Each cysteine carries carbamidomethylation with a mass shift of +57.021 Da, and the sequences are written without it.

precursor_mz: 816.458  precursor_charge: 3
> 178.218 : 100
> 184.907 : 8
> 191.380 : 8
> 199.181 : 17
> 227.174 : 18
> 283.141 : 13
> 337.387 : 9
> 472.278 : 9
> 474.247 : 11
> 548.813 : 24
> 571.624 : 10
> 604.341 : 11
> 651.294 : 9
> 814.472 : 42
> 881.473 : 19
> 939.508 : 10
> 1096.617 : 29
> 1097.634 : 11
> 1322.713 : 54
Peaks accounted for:
604.341 y4
814.472 y6
1096.617 y9
548.813 y9++
1322.713 y11
227.174 b2
199.181 a2
283.141 internal PGQ
Best match: ILIMDVIEVVPEPGQPLTK[+114.0429]NK
P(correct): 0.85
Next best: ILIMDVIEVVPEPGQPLTKNK[+114.0429] (prob. 0.05)
Modified residues: a diglycine remnant of ubiquitin on K19; Calculated monoisotopic mass: 2446.3505 Da; Explained intensity: 51%; Species: Homo sapiens; Precursor neutral mass: 2446.352 Da

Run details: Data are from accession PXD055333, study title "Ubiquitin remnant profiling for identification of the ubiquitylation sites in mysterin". Sample from Homo sapiens. Sample conditions: strain: HEK293T; material: cells; genotype: mysterin RING finger mutant (H4014N) overexpression; extract: K-ε-GG ubiquitin remnant peptide enrichment. Proteins were proteolysed with trypsin. Instrument: Orbitrap Fusion Lumos; fragmentation: HCD.